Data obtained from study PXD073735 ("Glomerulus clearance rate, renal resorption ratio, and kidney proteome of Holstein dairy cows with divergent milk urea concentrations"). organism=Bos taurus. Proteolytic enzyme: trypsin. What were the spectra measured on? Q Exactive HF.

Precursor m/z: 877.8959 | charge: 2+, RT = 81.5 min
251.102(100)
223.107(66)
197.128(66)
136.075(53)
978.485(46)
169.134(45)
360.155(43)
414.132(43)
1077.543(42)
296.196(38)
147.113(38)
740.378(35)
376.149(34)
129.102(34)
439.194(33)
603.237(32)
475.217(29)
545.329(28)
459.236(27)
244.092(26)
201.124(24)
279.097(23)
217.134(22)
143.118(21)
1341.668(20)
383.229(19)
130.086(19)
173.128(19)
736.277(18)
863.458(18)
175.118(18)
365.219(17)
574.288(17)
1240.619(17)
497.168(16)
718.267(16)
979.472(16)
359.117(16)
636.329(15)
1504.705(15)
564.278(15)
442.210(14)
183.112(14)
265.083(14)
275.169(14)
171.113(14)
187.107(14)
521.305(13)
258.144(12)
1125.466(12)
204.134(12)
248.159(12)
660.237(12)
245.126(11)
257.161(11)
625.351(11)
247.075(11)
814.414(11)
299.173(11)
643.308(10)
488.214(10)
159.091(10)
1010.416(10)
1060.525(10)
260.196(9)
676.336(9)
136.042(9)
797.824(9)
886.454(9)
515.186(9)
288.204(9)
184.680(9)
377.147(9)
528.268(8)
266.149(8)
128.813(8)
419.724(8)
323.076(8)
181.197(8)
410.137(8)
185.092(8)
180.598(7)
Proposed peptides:
* SYM(+31.99)TYVDNIDNFLK (probable)
Molecular formula: C78H115N17O27S; Calculated monoisotopic mass: 1753.7869 Da; Error: -5.5 ppm; Cleavages seen: 10 of 13; Source protein: Sodium/potassium-transporting ATPase subunit beta (ATP1B1, G3MWR4); Location: 97-110; Residues the ladder does not order: S1-Y2, N8-I9, N11-F12
Peak annotations: {"y1-18": 129.102, "y1-17": 130.086, "imm. Y": 136.075, "y1": 147.113, "a2": 223.107, "b2": 251.102, "y2": 260.196, "int. DNF": 377.147, "b3": 414.132, "b4-18": 497.168, "b4": 515.186, "y4": 521.305, "y5": 636.329, "b5-18": 660.237, "y7": 863.458, "y8": 978.485, "y9-17": 1060.525, "y9": 1077.543, "y10": 1240.619, "y11": 1341.668, "y12": 1504.705}